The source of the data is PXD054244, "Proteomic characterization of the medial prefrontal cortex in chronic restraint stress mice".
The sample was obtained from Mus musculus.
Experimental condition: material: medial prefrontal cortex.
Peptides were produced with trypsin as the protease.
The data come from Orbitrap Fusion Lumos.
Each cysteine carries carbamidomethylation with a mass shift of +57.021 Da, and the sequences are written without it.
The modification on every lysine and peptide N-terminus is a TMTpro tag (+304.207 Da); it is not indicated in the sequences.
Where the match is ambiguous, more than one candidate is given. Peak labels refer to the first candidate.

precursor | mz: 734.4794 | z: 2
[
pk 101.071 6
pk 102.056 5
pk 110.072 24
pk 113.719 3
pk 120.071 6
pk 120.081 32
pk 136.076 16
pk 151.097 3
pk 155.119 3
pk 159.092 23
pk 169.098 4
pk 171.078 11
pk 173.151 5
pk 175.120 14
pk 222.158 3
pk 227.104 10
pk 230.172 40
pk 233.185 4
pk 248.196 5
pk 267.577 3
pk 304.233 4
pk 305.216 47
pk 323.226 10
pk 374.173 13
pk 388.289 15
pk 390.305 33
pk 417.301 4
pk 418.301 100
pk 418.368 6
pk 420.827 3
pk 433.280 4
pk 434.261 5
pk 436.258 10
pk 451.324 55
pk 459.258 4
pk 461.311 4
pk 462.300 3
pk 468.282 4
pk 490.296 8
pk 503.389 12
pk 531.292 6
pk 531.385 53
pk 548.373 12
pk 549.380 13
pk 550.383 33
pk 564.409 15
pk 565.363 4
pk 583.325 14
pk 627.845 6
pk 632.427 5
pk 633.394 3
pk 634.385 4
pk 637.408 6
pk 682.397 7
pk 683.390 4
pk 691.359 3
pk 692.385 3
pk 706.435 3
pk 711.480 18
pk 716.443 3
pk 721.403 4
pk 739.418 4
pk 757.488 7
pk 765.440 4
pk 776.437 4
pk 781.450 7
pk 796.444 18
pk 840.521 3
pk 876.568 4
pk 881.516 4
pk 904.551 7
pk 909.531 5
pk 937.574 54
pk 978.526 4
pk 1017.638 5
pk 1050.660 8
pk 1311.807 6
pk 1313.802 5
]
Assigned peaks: 102.056 -> immonium E, 120.081 -> immonium F, 227.104 -> int(PE), 305.216 -> cleaved tag, 374.173 -> int(PEF), 390.305 -> a1, 418.301 -> b1, 451.324 -> y1, 503.389 -> a2, 531.385 -> b2, 564.409 -> y2, 711.480 -> y3, 757.488 -> b4, 840.521 -> y4, 904.551 -> b5, 937.574 -> y5, 1017.638 -> b6, 1050.660 -> y6
Candidate peptides:
1. LIPEFIK (firm, 99%)
Chemical formula: C59[13C]14H120N10[15N]4O16
Intensity explained: 51%
Backbone bonds with an ion: 6 of 6
Source protein: Raftlin (Rftn1, Q6A0D4)
Residues: 140-146
Protein's organism: Mus musculus
Observed mass: 1466.944 Da
Residues whose order the peaks leave open: none